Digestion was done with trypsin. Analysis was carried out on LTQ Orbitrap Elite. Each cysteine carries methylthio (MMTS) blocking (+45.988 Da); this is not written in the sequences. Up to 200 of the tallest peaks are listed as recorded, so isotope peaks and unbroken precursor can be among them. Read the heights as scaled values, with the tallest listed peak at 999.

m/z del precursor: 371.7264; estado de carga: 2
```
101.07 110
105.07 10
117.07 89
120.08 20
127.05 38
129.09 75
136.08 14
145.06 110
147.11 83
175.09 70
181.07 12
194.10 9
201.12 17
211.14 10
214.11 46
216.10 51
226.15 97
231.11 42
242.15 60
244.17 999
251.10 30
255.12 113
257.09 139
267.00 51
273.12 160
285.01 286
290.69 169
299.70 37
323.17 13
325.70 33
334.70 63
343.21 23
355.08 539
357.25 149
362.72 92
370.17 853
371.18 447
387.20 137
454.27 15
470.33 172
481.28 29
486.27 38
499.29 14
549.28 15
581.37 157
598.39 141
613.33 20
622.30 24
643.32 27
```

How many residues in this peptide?
Length: 7 residues.

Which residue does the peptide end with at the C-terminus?
The residue is lysine (K).

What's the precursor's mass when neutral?
Subtract 1.00728 from the m/z and multiply the result by 2: 741.438 Da.

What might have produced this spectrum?
GSQLIPK
Estimated probability: 99%
Alternative assignments: none

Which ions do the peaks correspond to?
Imm-Q (101.07), a2 (117.07), b2-H2O (127.05), b2 (145.06), y1 (147.11), int(IP) (211.14), int(SQ) (216.10), y2-H2O (226.15), int(QL) (242.15), y2 (244.17), b3 (273.12), y5^2 (299.70), y6-NH3^2 (334.70), y6^2 (343.21), y3 (357.25), precursor-H2O^2 (362.72), y4 (470.33), b5-H2O (481.28), b5 (499.29), y5-NH3 (581.37), y5 (598.39)

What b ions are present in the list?
b2, b3 and b5.

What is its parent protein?
Uncharacterized protein (POCTA_138.1.T0090058, A0A8S1SCR8, Paramecium octaurelia), residues 1559 to 1565; number of other genes with the same peptide: 2.